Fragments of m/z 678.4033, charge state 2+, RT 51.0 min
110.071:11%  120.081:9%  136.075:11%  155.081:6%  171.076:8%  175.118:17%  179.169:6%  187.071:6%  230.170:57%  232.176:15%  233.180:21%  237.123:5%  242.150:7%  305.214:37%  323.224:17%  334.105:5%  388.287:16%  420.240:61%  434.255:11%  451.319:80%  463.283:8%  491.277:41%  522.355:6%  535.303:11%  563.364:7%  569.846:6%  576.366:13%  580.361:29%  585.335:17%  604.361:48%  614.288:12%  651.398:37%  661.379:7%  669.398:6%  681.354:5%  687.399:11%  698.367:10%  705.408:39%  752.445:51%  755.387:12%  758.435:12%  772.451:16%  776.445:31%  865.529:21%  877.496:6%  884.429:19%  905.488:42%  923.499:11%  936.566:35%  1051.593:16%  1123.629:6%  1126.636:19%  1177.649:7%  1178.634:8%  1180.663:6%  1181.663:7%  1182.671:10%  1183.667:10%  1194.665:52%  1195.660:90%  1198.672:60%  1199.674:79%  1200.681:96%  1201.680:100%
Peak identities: 451.319 y1 | 420.240 b1 | 752.445 y4 | 604.361 b3 | 905.488 b6 | 491.277 b2 | 705.408 b4 | 651.398 y3 | 305.214 tag ion | 936.566 y6 | 776.445 b5 | 580.361 y2 | 865.529 y5 | 576.366 a3 | 758.435 b5-H2O | 687.399 b4-H2O | 463.283 a2 | 877.496 a6 | 669.398 precursor-H2O 2+
Peptide call: [+304.2071]-DALTAEK[+304.2071]
How sure: 99%
Close rivals: n/a
PTMs: a TMTpro tag on the N-terminus and a TMTpro tag on K7
Molecular formula: C47[13C]14H104N10[15N]4O19
Calculated monoisotopic mass: 1354.7953 Da
Protein match: Calcyclin-binding protein (CACYBP, Q9HB71)
Position in protein: 27-33
Protein's organism: Homo sapiens
Order not shown by the fragments: none

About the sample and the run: The sample was obtained from Homo sapiens. For digestion, trypsin was used. Fragmentation was carried out by HCD, with Orbitrap Exploris 480 as the instrument.